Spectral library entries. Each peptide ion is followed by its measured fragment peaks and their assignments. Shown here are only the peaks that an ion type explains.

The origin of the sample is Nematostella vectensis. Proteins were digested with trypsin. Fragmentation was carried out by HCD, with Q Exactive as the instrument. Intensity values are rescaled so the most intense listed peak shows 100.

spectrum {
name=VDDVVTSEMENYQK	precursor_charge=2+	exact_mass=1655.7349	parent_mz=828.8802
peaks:
{129.103, 7%} "y1-H2O"
{130.087, 5%} "y1-NH3"
{136.076, 5%} "Y immonium"
{147.113, 6%} "y1"
{171.150, 4%} "internal VV-CO"
{187.108, 22%} "a2"
{199.144, 7%} "internal VV"
{201.124, 5%} "internal VT"
{215.103, 20%} "b2"
{258.146, 5%} "y2-NH3"
{275.173, 7%} "y2"
{314.173, 7%} "internal DVV"
{330.131, 100%} "b3"
{401.205, 37%} "a4"
{411.189, 4%} "b4-H2O"
{429.199, 51%} "b4"
{438.236, 11%} "y3"
{528.261, 27%} "b5"
{552.281, 9%} "y4"
{681.318, 8%} "y5"
{812.354, 12%} "y6"
{941.401, 8%} "y7"
{1028.430, 26%} "y8"
{1112.461, 6%} "y9-NH3"
{1129.486, 68%} "y9"
{1211.535, 4%} "y10-NH3"
{1228.557, 38%} "y10"
{1327.626, 4%} "y11"
}
Certainty: near certain

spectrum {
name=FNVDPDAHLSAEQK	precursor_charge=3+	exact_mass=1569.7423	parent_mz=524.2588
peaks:
{110.072, 5%} "H immonium"
{120.081, 100%} "F immonium"
{129.103, 10%} "y1-H2O"
{130.087, 5%} "y1-NH3"
{147.113, 7%} "y1"
{185.093, 3%} "internal DP-CO"
{186.124, 10%} "internal NV-CO"
{209.104, 4%} "internal AH"
{213.087, 8%} "internal DP"
{214.119, 4%} "internal NV"
{234.124, 6%} "a2"
{245.093, 13%} "b2-NH3"
{257.162, 5%} "y2-H2O"
{258.145, 9%} "y2-NH3"
{262.119, 28%} "b2"
{275.172, 6%} "y2"
{284.125, 3%} "internal PDA"
{406.718, 3%} "y7^2"
{421.185, 5%} "internal PDAH"
{442.237, 4%} "y8^2"
{534.267, 3%} "internal PDAHL"
{539.272, 4%} "y10-H2O^2"
{548.277, 33%} "y10^2"
{562.284, 11%} "y5"
{605.791, 5%} "y11^2"
{621.301, 3%} "internal PDAHLS"
{675.371, 10%} "y6"
{812.424, 7%} "y7"
{883.465, 5%} "y8"
{998.492, 4%} "y9"
{1095.541, 6%} "y10"
}
Certainty: near certain

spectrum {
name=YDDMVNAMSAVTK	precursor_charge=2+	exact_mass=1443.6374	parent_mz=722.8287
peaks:
{104.054, 16%} "M immonium"
{129.103, 20%} "y1-H2O"
{136.076, 100%} "Y immonium"
{147.113, 14%} "y1"
{201.124, 11%} "internal VT"
{247.076, 12%} "internal DM"
{248.161, 19%} "y2"
{251.103, 22%} "a2"
{279.098, 28%} "b2"
{347.230, 9%} "y3"
{362.103, 10%} "internal DDM"
{394.126, 89%} "b3"
{505.303, 13%} "y5"
{525.167, 8%} "b4"
{636.342, 17%} "y6"
{707.376, 17%} "y7"
{821.421, 58%} "y8"
{920.489, 31%} "y9"
{1166.559, 17%} "y11"
{1281.596, 9%} "y12"
}
Certainty: near certain